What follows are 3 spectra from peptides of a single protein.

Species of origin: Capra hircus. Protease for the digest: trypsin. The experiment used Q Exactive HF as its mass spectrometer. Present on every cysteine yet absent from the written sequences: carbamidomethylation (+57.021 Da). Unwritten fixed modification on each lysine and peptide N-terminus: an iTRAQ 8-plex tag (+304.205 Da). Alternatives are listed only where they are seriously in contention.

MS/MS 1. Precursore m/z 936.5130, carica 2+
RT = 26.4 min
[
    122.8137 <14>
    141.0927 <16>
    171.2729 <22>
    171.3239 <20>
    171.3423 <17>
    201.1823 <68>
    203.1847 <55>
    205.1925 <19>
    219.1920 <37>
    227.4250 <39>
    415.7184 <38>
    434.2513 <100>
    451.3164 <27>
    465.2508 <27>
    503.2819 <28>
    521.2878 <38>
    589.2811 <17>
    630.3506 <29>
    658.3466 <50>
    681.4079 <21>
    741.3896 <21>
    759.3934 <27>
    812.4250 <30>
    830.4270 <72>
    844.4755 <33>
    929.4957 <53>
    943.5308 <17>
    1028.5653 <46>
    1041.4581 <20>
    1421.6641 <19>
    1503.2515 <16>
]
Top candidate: ESHTAVVYTEK
Probability correct: 0.99
Peak annotations:
mz,ion
415.7184,b5 2+
434.2513,b1
451.3164,y1
465.2508,b6 2+
503.2819,b2-H2O
521.2878,b2
630.3506,a3
658.3466,b3
681.4079,y3
741.3896,b4-H2O
759.3934,b4
812.4250,b5-H2O
830.4270,b5
844.4755,y4
929.4957,b6
943.5308,y5
1028.5653,b7

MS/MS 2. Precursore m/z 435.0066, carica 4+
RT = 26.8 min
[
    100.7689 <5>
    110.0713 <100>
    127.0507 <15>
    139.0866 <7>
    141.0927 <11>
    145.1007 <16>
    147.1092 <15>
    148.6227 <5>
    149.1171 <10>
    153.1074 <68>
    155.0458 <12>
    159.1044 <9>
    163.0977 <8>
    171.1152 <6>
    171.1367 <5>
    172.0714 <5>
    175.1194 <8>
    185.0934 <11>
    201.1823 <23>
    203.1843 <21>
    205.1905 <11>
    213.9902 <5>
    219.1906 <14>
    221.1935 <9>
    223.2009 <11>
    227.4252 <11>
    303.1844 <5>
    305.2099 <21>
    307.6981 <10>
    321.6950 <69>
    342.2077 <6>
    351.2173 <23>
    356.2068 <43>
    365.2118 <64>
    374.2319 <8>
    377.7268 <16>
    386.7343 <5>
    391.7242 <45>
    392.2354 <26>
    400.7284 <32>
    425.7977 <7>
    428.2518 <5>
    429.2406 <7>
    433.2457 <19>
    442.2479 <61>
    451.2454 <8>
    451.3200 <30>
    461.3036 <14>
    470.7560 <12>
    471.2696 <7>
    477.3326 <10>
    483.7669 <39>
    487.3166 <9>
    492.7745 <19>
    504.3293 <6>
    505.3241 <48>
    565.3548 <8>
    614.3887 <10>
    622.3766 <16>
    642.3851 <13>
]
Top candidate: SLHSATTIGNK
Probability correct: 0.99
Peak annotations:
mz,ion
110.0713,imm H
172.0714,internal GN
303.1844,y3-NH3 2+
305.2099,tag ion
321.6950,b3 2+
356.2068,b4-H2O 2+
365.2118,b4 2+
391.7242,b5-H2O 2+
392.2354,b1
400.7284,b5 2+
442.2479,b6-H2O 2+
451.2454,b6 2+
451.3200,y1
477.3326,a2
487.3166,b2-H2O
492.7745,b7-H2O 2+
505.3241,b2
565.3548,y2
614.3887,a3
622.3766,y3
642.3851,b3

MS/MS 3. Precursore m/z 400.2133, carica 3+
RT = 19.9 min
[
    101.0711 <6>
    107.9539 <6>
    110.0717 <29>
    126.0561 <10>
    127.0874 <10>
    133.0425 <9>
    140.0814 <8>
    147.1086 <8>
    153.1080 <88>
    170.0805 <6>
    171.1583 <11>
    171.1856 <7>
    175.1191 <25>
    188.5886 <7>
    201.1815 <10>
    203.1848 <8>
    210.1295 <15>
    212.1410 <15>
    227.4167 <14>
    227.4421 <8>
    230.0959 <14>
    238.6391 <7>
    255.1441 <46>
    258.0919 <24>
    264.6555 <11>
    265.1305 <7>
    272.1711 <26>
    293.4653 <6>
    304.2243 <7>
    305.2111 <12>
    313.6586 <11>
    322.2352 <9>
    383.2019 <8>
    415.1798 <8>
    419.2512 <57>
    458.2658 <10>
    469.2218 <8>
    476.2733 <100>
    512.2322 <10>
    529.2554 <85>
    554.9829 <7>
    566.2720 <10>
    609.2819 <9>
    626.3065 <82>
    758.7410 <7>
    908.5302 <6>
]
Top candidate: NGPPPCPR
Probability correct: 0.99
Peak annotations:
mz,ion
133.0425,imm C(cam)
175.1191,y1
230.0959,internal PC-CO
255.1441,y2-NH3
258.0919,internal PC
265.1305,y4 2+
272.1711,y2
305.2111,tag ion
313.6586,y5 2+
415.1798,y3-NH3
419.2512,b1
458.2658,b2-H2O
476.2733,b2
512.2322,y4-NH3
529.2554,y4
609.2819,y5-NH3
626.3065,y5

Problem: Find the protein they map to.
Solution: Host cell factor C1 (HCFC1, A0A452DLE3).